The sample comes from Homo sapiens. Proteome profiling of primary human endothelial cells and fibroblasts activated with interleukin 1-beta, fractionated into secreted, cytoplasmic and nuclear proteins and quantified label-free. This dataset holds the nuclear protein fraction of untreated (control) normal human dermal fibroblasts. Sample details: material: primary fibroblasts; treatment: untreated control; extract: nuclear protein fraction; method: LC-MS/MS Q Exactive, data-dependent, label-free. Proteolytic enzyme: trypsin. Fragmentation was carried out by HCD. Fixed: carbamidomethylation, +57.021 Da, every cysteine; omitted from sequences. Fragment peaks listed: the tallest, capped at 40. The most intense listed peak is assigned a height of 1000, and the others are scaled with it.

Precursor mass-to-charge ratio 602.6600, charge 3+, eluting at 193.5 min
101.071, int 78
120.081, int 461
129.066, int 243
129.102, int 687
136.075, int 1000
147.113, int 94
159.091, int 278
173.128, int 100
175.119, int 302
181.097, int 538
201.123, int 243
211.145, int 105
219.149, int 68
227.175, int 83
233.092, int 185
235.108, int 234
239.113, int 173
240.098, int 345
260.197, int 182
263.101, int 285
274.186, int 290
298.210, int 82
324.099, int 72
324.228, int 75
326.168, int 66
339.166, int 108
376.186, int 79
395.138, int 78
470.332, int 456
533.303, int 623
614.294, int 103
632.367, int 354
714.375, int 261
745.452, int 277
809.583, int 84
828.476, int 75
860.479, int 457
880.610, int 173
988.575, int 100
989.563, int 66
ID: QQVFEWKDLVSSLAR - 0.90
Mods: none
Elemental formula: C82H128N22O24
Calculated mass: 1804.9472 Da
Precursor error: +6.1 ppm
Explained intensity: 39%
Protein: Alpha-L-iduronidase (IDUA, P35475)
Protein positions: 147-161
Peak annotations:
a1+	101.071
immonium F	120.081
immonium W	159.091
y1+	175.119
b2-H2O+	239.113
b2-NH3+	240.098
b3-NH3+	339.166
int. VFE	376.186
y5+	533.303
b5-H2O+	614.294
y6+	632.367
y7+	745.452
y8+	860.479
y9+	988.575